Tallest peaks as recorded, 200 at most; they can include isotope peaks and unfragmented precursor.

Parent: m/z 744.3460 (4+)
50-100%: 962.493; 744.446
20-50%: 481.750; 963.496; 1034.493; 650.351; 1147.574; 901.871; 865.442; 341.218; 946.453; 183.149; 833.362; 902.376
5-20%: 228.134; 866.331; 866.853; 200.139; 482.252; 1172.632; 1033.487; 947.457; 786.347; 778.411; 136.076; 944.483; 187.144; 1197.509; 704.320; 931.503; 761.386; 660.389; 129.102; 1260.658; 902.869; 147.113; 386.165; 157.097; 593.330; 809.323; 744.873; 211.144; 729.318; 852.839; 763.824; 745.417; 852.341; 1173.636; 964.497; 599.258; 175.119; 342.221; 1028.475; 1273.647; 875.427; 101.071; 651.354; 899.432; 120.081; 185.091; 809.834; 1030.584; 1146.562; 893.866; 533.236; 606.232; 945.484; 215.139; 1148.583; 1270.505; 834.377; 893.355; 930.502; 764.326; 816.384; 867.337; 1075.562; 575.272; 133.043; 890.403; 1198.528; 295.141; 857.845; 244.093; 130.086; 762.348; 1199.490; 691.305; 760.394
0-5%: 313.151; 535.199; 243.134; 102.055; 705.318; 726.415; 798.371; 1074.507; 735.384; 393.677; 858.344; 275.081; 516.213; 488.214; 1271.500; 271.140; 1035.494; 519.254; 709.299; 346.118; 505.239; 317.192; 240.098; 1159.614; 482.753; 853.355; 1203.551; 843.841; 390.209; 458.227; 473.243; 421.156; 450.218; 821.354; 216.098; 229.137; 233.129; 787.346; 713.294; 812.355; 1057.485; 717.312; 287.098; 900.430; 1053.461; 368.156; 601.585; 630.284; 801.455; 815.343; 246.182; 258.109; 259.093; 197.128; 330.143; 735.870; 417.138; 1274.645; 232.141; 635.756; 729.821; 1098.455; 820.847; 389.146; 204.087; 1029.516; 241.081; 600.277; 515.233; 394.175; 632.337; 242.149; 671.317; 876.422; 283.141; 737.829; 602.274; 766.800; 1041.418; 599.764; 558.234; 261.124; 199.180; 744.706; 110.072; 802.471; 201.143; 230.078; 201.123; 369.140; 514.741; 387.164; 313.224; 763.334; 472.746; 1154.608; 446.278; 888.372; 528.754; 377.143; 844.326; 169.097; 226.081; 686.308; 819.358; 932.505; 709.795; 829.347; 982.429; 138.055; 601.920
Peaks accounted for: 147.113 -> y1, 246.182 -> y2, 593.330 -> y5, 650.351 -> y6, 778.411 -> y7, 865.442 -> y8, 962.493 -> y9, 481.750 -> y9++, 1172.632 -> y11, 705.318 -> y24++++, 157.097 -> b2, 271.140 -> b3, 386.165 -> b4, 533.236 -> b5, 1041.418 -> b9, 1197.509 -> b10, 599.258 -> b10++, 729.318 -> b12++, 901.871 -> b15++, 130.086 -> y1-NH3, 632.337 -> y6-H2O, 760.394 -> y7-H2O, 761.386 -> y7-NH3, 944.483 -> y9-H2O, 472.746 -> y9-H2O++, 368.156 -> b4-H2O, 369.140 -> b4-NH3, 516.213 -> b5-NH3, 857.845 -> b14-NH3++, 893.355 -> b15-NH3++, 129.102 -> a2, 505.239 -> a5, 169.097 -> internal-AP, 183.149 -> internal-PL-CO, 185.091 -> internal-PS, 211.144 -> internal-PL, 216.098 -> internal-SQ, 230.078 -> internal-ND, 233.129 -> internal-PY-CO, 261.124 -> internal-PY, 275.081 -> internal-C[+57.0215]N, 283.141 -> internal-NAP, 287.098 -> internal-GND, 295.141 -> internal-PSQ-H2O, 313.151 -> internal-PSQ, 346.118 -> internal-C[+57.0215]NA, 377.143 -> internal-NDF, 421.156 -> internal-PYC[+57.0215], 535.199 -> internal-PYC[+57.0215]N, 606.232 -> internal-PYC[+57.0215]NA, 630.284 -> internal-PSQGPY, 101.071 -> Imm-Q, 120.081 -> Imm-F, 133.043 -> Imm-C(cam), 136.076 -> Imm-Y, 482.252 -> y9++ 13C, 482.753 -> y9++ 13C2, 599.764 -> b10++ 13C, 651.354 -> y6 13C, 729.821 -> b12++ 13C, 858.344 -> b14-NH3++ 13C, 902.376 -> b15++ 13C, 945.484 -> y9-H2O 13C, 963.496 -> y9 13C, 964.497 -> y9 13C2, 1173.636 -> y11 13C
Possible sequences: {"VGNDFGC[+57.0215]YQRPYC[+57.0215]NAPLPSQGPYSVK": "99%"}
Modified residues: carbamidomethylation on C7 and carbamidomethylation on C13
Chemical formula: C131H192N36O40S2
Calculated mass: 2973.3538 Da
Precursor error: +0.4 ppm
Explained intensity: 44%
Bonds covered: 15 of 25
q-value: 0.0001
Species: Mus musculus
Measured neutral mass: 2973.355 Da

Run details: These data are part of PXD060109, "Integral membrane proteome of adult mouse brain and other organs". The biological source of the sample is Mus musculus. Experimental condition: genotype: wild type; material: bladder; extract: integral membrane fraction (carbonate-extracted); time: adult. The protein sample was treated with trypsin for digestion.